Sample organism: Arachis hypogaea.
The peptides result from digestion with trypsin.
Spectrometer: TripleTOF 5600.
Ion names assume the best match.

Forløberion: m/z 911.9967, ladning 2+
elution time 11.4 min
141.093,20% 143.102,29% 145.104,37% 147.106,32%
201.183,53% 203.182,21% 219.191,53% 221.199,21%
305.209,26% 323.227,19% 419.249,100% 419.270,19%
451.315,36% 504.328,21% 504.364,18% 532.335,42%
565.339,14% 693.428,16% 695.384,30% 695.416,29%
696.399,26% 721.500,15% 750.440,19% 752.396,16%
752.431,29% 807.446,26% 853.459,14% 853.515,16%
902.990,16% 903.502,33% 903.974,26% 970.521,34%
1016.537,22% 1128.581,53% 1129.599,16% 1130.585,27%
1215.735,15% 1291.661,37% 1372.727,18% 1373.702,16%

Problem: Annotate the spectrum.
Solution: y1 at 451.315, y4 at 693.428, y5 at 750.440, y7 at 970.521, y9 at 1128.581, y10 at 1291.661, b1 at 419.249, b2 at 532.335, b3 at 695.416, b4 at 752.431, b5 at 853.459, b6 at 1016.537, b8 at 1130.585, prec-H2O^2 at 902.990, prec-NH3^2 at 903.502, intact tag at 305.209

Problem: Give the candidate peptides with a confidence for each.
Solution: [iTRAQ8plex]-NLYGTYGGGANK[iTRAQ8plex] (confident)

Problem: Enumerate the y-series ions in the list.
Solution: y1, y4, y5, y7, y9 and y10.

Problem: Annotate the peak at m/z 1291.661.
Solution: The ion at m/z 1291.661 is y10, corresponding to the last 10 residues (YGTYGGGANK), charge 1+.

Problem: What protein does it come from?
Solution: Aquaporin (Ahy_B07g087877, A0A444YD85), residues 160 to 171; it is shared, with other genes numbering 1.

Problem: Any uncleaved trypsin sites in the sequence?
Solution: Count: 0.